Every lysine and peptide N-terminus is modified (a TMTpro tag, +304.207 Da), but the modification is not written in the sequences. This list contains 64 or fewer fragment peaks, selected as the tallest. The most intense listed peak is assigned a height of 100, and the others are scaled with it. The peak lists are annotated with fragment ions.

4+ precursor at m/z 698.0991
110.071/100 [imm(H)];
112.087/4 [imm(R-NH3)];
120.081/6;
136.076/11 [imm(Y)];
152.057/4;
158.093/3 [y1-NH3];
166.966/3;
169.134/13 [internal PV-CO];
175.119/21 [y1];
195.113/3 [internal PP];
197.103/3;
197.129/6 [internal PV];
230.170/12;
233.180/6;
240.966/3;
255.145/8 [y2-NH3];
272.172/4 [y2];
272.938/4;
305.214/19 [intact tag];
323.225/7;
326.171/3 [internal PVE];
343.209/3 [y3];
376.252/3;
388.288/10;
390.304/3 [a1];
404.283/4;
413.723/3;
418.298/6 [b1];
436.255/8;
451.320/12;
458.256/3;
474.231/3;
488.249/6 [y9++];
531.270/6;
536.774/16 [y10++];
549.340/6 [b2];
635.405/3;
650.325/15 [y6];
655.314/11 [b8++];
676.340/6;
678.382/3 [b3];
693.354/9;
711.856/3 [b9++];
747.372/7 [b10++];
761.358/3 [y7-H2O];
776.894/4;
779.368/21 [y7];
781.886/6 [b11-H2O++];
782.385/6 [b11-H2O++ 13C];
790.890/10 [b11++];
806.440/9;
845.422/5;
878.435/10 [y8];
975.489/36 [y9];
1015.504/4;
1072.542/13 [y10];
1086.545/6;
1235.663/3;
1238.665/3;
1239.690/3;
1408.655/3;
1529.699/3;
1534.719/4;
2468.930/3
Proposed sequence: LMENMRN(+0.98)DIASHPPVEGSYAPR (moderate, 65%) or LMEN(+0.98)MRNDIASHPPVEGSYAPR (very low, 30%)
Same sequence; the site is what is uncertain.
Source protein: Staphylococcal nuclease domain-containing protein 1 (SND1, Q7KZF4)
Organism: Homo sapiens

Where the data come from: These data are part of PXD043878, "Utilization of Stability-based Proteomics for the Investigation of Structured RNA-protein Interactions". The sample analysed here came from Homo sapiens. Sample details: strain: LNCaP; material: nuclear lysate. Digestion was done with trypsin. Instrument: Orbitrap Exploris 480; fragmentation: HCD.